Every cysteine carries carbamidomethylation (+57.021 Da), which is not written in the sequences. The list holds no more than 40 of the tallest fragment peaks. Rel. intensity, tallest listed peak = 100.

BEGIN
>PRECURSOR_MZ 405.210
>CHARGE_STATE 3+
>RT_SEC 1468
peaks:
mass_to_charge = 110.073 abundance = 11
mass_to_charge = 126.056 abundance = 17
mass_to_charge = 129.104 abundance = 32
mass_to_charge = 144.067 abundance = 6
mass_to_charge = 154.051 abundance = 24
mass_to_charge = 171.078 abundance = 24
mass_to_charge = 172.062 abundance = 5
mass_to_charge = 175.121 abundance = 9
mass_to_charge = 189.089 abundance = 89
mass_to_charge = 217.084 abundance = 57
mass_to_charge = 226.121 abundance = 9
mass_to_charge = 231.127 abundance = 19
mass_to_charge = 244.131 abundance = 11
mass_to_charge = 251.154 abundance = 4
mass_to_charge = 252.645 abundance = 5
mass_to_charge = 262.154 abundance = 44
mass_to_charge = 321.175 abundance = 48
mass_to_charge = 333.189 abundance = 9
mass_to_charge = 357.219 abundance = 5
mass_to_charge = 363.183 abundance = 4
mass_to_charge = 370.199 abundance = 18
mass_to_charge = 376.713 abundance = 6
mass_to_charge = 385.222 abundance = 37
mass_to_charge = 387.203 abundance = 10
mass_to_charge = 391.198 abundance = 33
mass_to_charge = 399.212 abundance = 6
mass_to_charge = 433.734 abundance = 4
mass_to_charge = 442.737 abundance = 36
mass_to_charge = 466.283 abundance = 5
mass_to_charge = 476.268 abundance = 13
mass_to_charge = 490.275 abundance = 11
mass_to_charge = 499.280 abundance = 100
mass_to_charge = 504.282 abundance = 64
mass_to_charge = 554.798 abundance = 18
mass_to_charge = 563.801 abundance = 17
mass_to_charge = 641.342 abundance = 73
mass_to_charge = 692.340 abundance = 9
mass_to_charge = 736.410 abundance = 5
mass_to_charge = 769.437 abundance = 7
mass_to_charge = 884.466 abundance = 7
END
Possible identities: {"SELDKHLESR": "90%"}
Modified residues: none; Formula: C50H84N16O19; Calculated mass: 1212.6099 Da; Cleavages seen: 9 of 9; Protein's organism: Homo sapiens; Residues the ladder does not order: none
Fragment ions: 110.073 = H immonium, 175.121 = y1, 189.089 = a2, 217.084 = b2, 244.131 = y4-17^2+, 251.154 = internal HL, 252.645 = y4^2+, 262.154 = y2, 321.175 = y5^2+, 333.189 = y8^3+, 357.219 = internal LDK, 376.713 = y6-17^2+, 385.222 = y6^2+, 391.198 = y3, 399.212 = p-18^3+, 433.734 = y7-18^2+, 442.737 = y7^2+, 490.275 = y8-18^2+, 499.280 = y8^2+, 504.282 = y4, 554.798 = y9-18^2+, 563.801 = y9^2+, 641.342 = y5, 692.340 = b6-18, 769.437 = y6, 884.466 = y7

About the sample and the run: The biological source of the sample is Homo sapiens. Fragmentation used: HCD.